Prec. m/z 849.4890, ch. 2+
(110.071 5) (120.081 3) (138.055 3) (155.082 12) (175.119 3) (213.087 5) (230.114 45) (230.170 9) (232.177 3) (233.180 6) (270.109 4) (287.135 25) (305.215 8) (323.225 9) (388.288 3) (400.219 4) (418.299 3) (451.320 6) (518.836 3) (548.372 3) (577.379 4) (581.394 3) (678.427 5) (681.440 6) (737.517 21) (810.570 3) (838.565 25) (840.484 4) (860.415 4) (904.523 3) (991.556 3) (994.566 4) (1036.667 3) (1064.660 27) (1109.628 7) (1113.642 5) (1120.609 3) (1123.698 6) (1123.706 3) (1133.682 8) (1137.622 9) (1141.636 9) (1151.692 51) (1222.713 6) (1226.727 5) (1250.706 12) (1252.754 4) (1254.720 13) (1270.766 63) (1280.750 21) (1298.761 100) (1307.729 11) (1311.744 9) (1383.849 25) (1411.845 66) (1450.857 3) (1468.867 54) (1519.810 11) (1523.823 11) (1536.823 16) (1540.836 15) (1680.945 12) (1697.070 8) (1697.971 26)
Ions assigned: 120.081 imm. F, 155.082 GP internal, 213.087 y2-NH3+, 230.114 y2+, 270.109 y3-NH3+, 287.135 y3+, 305.215 tag ion, 400.219 y4+, 737.517 b1+, 810.570 a2+, 838.565 b2+, 840.484 parent-H2O++, 860.415 y8+, 1036.667 a4+, 1064.660 b4+, 1123.698 a5+, 1133.682 b5-H2O+, 1151.692 b5+, 1270.766 a6+, 1280.750 b6-H2O+, 1298.761 b6+, 1383.849 a7+, 1411.845 b7+, 1450.857 b8-H2O+, 1468.867 b8+, 1697.971 parent+
Assignment: [+304.2071]-K[+304.2071]TPESFLGPN
Probability correct: 0.99
PTMs: a TMTpro tag on the N-terminus and a TMTpro tag on K1 | Calculated mass: 1696.9645 Da | Backbone bonds with an ion: 7 of 9 | Neutral mass: 1696.963 Da | Specificity: one end was not made by the enzyme | Stretches of unproven order: P3-E4, P9-N10

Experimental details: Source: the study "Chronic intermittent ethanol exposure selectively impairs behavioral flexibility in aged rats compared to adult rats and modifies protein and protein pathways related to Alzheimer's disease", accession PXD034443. The sample analysed here came from Rattus norvegicus. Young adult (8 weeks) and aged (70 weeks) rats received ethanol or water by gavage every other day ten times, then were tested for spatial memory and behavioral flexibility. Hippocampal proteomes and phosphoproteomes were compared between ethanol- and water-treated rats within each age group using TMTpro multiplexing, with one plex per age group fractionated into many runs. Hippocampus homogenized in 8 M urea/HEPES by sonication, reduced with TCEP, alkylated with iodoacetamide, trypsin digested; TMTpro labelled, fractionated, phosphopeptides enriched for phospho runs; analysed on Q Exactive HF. The sample: material: hippocampus; time: aged (70 weeks old at start); tmt mix: ethanol gavage and water gavage rats; fraction: 9. Protein digestion was performed with trypsin. Instrument | Q Exactive HF.